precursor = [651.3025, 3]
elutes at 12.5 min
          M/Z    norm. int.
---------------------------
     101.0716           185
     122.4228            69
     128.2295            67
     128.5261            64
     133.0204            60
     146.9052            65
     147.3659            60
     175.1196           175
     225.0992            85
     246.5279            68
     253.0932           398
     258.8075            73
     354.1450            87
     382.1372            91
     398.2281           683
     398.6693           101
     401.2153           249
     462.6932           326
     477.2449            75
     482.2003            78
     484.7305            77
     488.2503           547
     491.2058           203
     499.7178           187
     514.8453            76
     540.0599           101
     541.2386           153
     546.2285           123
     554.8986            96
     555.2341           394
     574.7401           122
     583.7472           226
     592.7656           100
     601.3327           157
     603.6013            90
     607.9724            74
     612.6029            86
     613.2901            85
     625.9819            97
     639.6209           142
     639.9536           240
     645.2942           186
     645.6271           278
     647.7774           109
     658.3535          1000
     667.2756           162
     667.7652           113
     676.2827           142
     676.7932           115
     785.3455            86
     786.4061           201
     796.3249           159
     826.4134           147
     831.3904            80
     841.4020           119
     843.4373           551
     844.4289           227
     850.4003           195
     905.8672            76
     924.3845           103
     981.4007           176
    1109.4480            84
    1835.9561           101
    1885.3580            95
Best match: DHEREEQGQGQGLSPER
Match confidence: 0.99
Molecular formula: C77H122N28O32
Theoretical neutral mass: 1950.8780 Da
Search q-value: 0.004
Precursor neutral mass: 1950.886 Da
Fragment matches:
- y6+, 658.3535
- y8+, 843.4373
- y4+, 488.2503
- b2+, 253.0932
- b9++, 555.2341
- b7++, 462.6932
- precursor-NH3+++, 645.6271
- y3+, 401.2153
- b10++, 583.7472
- b8++, 491.2058
- y7+, 786.4061
- y15++, 850.4003
- precursor-H2O+++, 645.2942
- imm. Q, 101.0716
- b8+, 981.4007
- y1+, 175.1196
- b5+, 667.2756
- b6+, 796.3249
- y5+, 601.3327
- y8-NH3+, 826.4134
- b12++, 676.2827
- b9-H2O++, 546.2285
- b10-H2O++, 574.7401
- y15-H2O++, 841.4020
- b12-NH3++, 667.7652
- b11++, 647.7774
- b7+, 924.3845
- b6++, 398.6693
- b3+, 382.1372
- a3+, 354.1450
- a2+, 225.0992
- b9+, 1109.4480
- b8-H2O++, 482.2003
- y9-H2O++, 477.2449

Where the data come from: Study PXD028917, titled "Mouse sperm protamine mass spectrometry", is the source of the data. The biological source of the sample is Mus musculus. Recorded for this sample: material: sperm; extract: acid-extracted protein, gel band of protamine 1 and 2. Enzyme: trypsin. Measurements were performed with Q Exactive as the instrument.